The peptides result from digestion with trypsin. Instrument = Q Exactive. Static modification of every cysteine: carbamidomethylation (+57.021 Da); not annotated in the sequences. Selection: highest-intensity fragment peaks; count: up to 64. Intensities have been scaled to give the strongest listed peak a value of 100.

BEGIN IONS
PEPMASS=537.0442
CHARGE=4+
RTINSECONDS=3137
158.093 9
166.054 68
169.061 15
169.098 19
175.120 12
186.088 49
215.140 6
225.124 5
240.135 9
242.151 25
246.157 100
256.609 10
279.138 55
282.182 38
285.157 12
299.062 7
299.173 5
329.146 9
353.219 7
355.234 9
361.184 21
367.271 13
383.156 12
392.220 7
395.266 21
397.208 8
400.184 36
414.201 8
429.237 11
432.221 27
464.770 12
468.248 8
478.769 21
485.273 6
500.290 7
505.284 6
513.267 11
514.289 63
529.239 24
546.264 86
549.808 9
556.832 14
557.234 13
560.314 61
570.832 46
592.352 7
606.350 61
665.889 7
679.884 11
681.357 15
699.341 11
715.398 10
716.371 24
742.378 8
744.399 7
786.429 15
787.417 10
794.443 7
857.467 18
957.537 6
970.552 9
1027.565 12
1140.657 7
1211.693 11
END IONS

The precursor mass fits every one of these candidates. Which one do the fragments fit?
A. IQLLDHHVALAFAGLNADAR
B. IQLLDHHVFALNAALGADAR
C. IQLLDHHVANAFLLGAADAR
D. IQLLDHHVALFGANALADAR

The answer is A.

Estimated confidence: 99%
Explained peaks:
  158.093 y(1)-NH3
  175.120 y(1)
  186.088 internal NA
  225.124 b(2)-NH3
  242.151 b(2)
  246.157 y(2)
  285.157 internal GLN
  299.173 internal LNA
  355.234 b(3)
  361.184 y(3)
  414.201 internal LNAD
  429.237 b(7) 2+
  432.221 y(4)
  478.769 b(8) 2+
  505.284 b(9)-H2O 2+
  514.289 b(9) 2+
  529.239 y(5)-NH3
  546.264 y(5)
  570.832 b(10) 2+
  606.350 b(11) 2+
  679.884 b(12) 2+
  699.341 y(7)-NH3
  715.398 b(13) 2+
  716.371 y(7)
  857.467 b(7)
  1027.565 b(9)
  1140.657 b(10)
  1211.693 b(11)